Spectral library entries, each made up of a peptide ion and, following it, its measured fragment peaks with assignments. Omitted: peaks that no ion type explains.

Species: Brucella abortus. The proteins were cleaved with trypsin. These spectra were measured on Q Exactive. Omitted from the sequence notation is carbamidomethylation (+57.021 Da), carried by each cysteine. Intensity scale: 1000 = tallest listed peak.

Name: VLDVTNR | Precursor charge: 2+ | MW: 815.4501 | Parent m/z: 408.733
ProductMz,Int.,annotation
158.0931,18,y1-NH3
173.1289,155,internal-VT-CO
175.1197,100,y1
183.1131,11,internal-VT-H2O
185.1654,652,a2
201.1242,41,internal-VT
213.1597,144,b2
216.0995,14,internal-TN
229.1184,16,internal-LD
272.1353,62,y2-NH3
289.1603,11,y2
328.1871,52,b3
373.1845,40,y3-NH3
390.2100,124,y3
489.2790,338,y4
587.2821,45,y5-NH3
604.3053,1000,y5
717.3914,277,y6
Probability correct: 99%

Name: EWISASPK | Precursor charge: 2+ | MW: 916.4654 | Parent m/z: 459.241
ProductMz,Int.,annotation
129.1039,128,y1-H2O
147.1131,96,y1
226.1562,117,y2-H2O
244.1661,743,y2
288.1349,177,a2
298.1187,215,b2-H2O
316.1302,61,b2
331.1978,320,y3
384.2244,65,y4-H2O
402.2359,118,y4
471.2561,107,y5-H2O
489.2678,1000,y5
584.3416,74,y6-H2O
602.3475,616,y6
Probability correct: 99%

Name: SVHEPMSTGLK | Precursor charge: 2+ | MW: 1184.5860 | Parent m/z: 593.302
ProductMz,Int.,annotation
129.1028,98,y1-H2O
130.0864,92,y1-NH3
147.1133,105,y1
159.1133,231,a2
187.1083,24,b2
237.1362,26,internal-VH
239.1153,111,internal-HE-CO
249.0987,144,internal-HE-H2O
260.1962,17,y2
267.1097,416,internal-HE
306.1574,226,b3-H2O
317.2197,80,y3
324.1670,382,b3
359.1952,16,internal-STGL
417.1840,18,internal-PMST
418.2679,76,y4
425.2140,25,a4
453.2092,178,b4
474.2003,18,internal-PMSTG
500.2511,328,y9++
505.3001,84,y5
587.2898,54,internal-PMSTGL
636.3448,15,y6
681.3078,17,b6
715.3841,58,y7-H2O
733.3935,1000,y7
844.4255,144,y8-H2O
862.4374,264,y8
926.3995,27,b9
999.4862,114,y9
Probability correct: 99%

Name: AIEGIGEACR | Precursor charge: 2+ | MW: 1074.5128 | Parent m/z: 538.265
ProductMz,Int.,annotation
157.1341,999,a2
169.0612,24,internal-EG-H2O
175.1195,145,y1
185.1290,392,b2
187.0720,141,internal-EG
258.1080,24,internal-GEA
314.1713,24,b3
318.1246,56,y2-NH3
335.1507,62,y2
371.1920,121,b4
389.1604,62,y3-NH3
406.1885,256,y3
535.2347,106,y4
574.2457,21,y5-H2O
575.2281,32,y5-NH3
592.2522,1000,y5
705.3358,157,y6
762.3579,739,y7
873.3961,147,y8-H2O
891.4025,852,y8
Probability correct: 99%

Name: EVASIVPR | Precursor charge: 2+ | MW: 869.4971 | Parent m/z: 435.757
ProductMz,Int.,annotation
131.0820,222,internal-AS-CO
141.0651,34,internal-AS-H2O
159.0774,600,internal-AS
175.1194,251,y1
197.1289,283,internal-VP
201.1239,739,a2
211.1078,109,b2-H2O
213.1607,115,internal-IV
229.1208,109,b2
255.1463,197,y2-NH3
272.1722,423,y2
282.1456,112,b3-H2O
369.1758,65,b4-H2O
371.2407,526,y3
484.3251,386,y4
571.3583,658,y5
624.3824,60,y6-H2O
642.3950,1000,y6
Probability correct: 99%